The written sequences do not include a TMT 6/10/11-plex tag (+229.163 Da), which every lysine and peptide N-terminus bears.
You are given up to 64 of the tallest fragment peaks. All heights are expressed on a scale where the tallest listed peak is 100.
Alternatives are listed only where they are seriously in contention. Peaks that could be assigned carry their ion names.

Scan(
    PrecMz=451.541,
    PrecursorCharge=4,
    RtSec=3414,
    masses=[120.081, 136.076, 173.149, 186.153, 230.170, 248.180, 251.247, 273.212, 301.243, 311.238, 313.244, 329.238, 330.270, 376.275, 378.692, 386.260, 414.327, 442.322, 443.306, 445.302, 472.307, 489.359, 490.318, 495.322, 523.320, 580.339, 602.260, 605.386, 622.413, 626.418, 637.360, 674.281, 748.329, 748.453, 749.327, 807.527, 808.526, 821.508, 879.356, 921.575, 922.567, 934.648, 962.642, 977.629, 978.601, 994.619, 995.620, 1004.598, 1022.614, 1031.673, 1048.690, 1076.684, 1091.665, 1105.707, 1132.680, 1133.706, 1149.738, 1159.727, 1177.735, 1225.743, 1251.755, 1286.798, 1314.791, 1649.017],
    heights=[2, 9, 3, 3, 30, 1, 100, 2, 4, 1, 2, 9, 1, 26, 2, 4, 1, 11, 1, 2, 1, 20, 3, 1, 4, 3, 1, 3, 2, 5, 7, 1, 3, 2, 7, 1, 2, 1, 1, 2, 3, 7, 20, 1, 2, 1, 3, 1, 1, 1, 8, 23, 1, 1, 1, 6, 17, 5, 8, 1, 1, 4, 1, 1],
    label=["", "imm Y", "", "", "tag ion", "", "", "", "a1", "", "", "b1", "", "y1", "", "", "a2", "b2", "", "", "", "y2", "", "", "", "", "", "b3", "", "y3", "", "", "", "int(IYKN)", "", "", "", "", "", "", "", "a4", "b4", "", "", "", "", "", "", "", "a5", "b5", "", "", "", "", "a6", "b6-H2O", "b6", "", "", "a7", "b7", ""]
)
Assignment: VIYKNTHIK, probability 99%
PTMs: only the fixed ones; Share of listed intensity explained: 52%; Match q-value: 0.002; Specificity: one end was not made by the enzyme

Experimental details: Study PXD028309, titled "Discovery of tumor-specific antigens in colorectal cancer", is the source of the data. This one is from Homo sapiens. Conditions of this sample: material: colon tissue (tumor and matched normal adjacent tissue); clinical group: colorectal cancer patient; extract: MHC class I immunoprecipitation (W6/32); tmt channels: normal adjacent tissue (126) and tumor (127N). The digestion used trypsin. Instrument used: Orbitrap Exploris 480.